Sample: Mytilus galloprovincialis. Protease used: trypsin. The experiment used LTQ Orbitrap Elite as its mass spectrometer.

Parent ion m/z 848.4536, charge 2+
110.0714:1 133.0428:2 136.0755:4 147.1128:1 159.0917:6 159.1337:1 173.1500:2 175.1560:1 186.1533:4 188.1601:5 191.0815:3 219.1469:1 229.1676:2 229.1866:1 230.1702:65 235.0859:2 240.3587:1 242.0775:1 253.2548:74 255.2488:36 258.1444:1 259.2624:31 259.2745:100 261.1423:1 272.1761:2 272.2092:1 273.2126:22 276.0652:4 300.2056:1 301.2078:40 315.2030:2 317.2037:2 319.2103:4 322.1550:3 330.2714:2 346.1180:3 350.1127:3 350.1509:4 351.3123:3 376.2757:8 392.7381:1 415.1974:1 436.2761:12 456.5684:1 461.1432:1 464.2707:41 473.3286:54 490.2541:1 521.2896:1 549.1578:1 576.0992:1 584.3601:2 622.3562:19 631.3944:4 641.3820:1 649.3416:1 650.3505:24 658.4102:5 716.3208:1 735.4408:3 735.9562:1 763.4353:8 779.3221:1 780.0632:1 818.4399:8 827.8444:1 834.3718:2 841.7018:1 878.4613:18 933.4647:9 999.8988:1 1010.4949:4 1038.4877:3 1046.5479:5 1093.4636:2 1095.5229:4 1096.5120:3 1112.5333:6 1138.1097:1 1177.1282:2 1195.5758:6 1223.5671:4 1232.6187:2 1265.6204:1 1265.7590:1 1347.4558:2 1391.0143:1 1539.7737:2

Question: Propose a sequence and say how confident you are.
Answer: [+229.1629]-AYWIDC[+57.0215]GQPK[+229.1629]
Probability: 99%

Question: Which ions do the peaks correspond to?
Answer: imm C(cam) = 133.0428, imm Y = 136.0755, imm W = 159.0917, tag ion = 230.1702, a1 = 273.2126, internal-DC[+57.0215] = 276.0652, b1 = 301.2078, internal-YW-CO = 322.1550, internal-C[+57.0215]GQ = 346.1180, internal-YW = 350.1509, y1 = 376.2757, internal-WID = 415.1974, a2 = 436.2761, internal-DC[+57.0215]GQ = 461.1432, b2 = 464.2707, y2 = 473.3286, y3-NH3 = 584.3601, a3 = 622.3562, y4-NH3 = 641.3820, b3 = 650.3505, y4 = 658.4102, a4 = 735.4408, b4 = 763.4353, y5 = 818.4399, b5 = 878.4613, y6 = 933.4647, a6 = 1010.4949, b6 = 1038.4877, y7 = 1046.5479, b7 = 1095.5229, a8 = 1195.5758, b8 = 1223.5671, y8 = 1232.6187